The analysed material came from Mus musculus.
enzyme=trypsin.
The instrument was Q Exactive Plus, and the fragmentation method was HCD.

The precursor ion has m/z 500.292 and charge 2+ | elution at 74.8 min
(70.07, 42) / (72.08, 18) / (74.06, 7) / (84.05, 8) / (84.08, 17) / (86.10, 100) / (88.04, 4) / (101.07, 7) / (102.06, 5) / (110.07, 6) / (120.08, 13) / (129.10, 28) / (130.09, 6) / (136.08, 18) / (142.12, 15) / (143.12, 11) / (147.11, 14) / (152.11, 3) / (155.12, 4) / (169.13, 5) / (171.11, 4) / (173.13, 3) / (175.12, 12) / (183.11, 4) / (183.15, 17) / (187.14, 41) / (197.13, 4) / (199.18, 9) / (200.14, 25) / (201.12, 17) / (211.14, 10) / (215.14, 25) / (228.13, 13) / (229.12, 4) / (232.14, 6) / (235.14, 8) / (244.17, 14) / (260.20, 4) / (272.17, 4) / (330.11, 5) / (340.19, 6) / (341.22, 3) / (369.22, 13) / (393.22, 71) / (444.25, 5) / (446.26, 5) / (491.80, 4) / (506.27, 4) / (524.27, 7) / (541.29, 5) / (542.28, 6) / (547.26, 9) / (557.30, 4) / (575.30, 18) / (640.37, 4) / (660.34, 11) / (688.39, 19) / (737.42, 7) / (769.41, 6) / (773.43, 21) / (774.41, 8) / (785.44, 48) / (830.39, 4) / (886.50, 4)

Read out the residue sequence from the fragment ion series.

Precursor m/z = 500.292, charge = 2+, neutral mass = 998.569 Da.

y series | from C-terminus | start H2O + H+ (19.018):
y1 147.11: +128.09 = K
y2 244.17: +97.06 = P
y4 446.26: +202.09 = possibly A + M, or C + V, or T + T (order not shown)
y5 575.30: +129.04 = E
y6 688.39: +113.09 = L/I
y7 785.44: +97.05 = P
y8 886.50: +101.06 = T
The whole peptide (MH+) lies 113.08 above the last y ion, matching L/I

What the steps support is LTPLE<gap 202.09>PK; they leave the rest open. L is written for L/I.

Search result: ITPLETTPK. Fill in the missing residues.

TT accounts for the 202.09 gap (calc. 202.095).
Its calculated mass is 998.565 Da, and the precursor gives 998.569.

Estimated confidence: firm, 99%
Ion assignments:
- immonium P, 70.07
- immonium T, 74.06
- immonium E-H2O, 84.05
- immonium K-NH3, 84.08
- immonium L/I, 86.10
- immonium E, 102.06
- y1-H2O+, 129.10
- y1-NH3+, 130.09
- y1+, 147.11
- internal PL-CO, 183.15
- a2+, 187.14
- b2-H2O+, 197.13
- internal PL, 211.14
- b2+, 215.14
- y2+, 244.17
- internal PLE, 340.19
- y7++, 393.22
- y4+, 446.26
- internal PLETT, 542.28
- y5-H2O+, 557.30
- y5+, 575.30
- y6+, 688.39
- y7+, 785.44
- y8+, 886.50